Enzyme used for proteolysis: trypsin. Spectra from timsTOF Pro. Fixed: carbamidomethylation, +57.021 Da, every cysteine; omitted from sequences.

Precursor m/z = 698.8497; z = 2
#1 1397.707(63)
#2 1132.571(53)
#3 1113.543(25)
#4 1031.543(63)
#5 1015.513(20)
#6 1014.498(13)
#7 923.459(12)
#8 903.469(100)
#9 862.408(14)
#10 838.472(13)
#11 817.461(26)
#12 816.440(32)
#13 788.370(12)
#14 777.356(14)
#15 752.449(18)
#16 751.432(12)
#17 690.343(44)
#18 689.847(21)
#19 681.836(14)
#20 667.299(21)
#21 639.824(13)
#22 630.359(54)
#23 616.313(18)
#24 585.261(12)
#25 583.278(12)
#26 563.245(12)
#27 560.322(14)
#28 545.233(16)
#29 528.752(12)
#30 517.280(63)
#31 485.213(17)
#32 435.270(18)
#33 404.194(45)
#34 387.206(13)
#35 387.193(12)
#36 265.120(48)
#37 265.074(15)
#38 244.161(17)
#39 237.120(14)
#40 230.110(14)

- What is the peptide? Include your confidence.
  TYTQSWLLCPK, 99%

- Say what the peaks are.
  903.469 is y7, 517.280 is y4, 1031.543 is y8, 630.359 is y5, 1132.571 is y9, 265.120 is b2, 404.194 is y3, 690.343 is precursor-NH3(2+), 816.440 is y6, 689.847 is precursor-H2O(2+), 244.161 is y2, 237.120 is a2, 230.110 is internal TQ, 862.408 is b7-H2O, 387.206 is internal LLC, 1014.498 is y8-NH3, 563.245 is b5-H2O

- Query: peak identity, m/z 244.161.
  m/z 244.161 is labelled y2, which refers to the last 2 residues (PK), charge 1+.

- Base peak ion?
  The ion y7 gives the peak at m/z 903.469; it corresponds to the last 7 residues (SWLLCPK), charge 1+.

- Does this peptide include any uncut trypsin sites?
  No missed sites.